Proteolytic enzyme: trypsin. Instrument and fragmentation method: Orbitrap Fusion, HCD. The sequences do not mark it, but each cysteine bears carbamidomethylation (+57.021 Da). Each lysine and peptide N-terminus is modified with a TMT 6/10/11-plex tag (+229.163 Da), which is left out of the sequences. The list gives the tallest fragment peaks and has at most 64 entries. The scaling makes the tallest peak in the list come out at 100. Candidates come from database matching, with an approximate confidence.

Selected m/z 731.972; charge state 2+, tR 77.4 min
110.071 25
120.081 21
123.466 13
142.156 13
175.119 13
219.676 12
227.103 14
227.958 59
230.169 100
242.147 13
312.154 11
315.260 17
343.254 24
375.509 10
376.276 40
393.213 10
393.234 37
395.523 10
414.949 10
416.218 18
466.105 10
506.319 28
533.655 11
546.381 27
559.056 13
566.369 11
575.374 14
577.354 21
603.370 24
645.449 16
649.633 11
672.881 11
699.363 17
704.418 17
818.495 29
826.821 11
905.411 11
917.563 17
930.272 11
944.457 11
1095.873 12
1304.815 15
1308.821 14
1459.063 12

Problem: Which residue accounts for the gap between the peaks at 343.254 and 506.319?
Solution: The distance between the peaks is 163.065, which fits the residue mass of tyrosine (Y), 163.063.

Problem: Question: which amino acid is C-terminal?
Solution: It is lysine (K).

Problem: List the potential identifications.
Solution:
1. LYALQVGLK, 0.99

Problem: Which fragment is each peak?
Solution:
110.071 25 none
120.081 21 none
123.466 13 none
142.156 13 none
175.119 13 none
219.676 12 none
227.103 14 none
227.958 59 none
230.169 100 intact tag
242.147 13 none
312.154 11 none
315.260 17 a(1)
343.254 24 b(1)
375.509 10 none
376.276 40 y(1)
393.213 10 none
393.234 37 none
395.523 10 none
414.949 10 none
416.218 18 none
466.105 10 none
506.319 28 b(2)
533.655 11 none
546.381 27 y(3)
559.056 13 none
566.369 11 none
575.374 14 none
577.354 21 b(3)
603.370 24 none
645.449 16 y(4)
649.633 11 none
672.881 11 none
699.363 17 none
704.418 17 none
818.495 29 b(5)
826.821 11 none
905.411 11 none
917.563 17 b(6)
930.272 11 none
944.457 11 none
1095.873 12 none
1304.815 15 none
1308.821 14 none
1459.063 12 none